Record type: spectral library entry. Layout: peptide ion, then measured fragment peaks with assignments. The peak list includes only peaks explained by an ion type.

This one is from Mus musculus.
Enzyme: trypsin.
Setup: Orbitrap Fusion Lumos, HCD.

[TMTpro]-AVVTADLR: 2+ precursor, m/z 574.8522
158.092	3	y_1-NH3
175.119	14	y_1
201.123	1	int(VT)
271.177	5	y_2-NH3
288.120	2	int(TAD)
288.203	100	y_2
305.215	2	cleaved tag
348.257	3	a_1
376.252	11	b_1
386.200	1	y_3-NH3
403.231	1	y_3
447.326	1	a_2
475.320	13	b_2
546.393	1	a_3
657.426	2	b_4-H2O
674.383	2	y_6
675.437	5	b_4
746.475	3	b_5
773.451	3	y_7
861.501	35	b_6
P(correct): 99%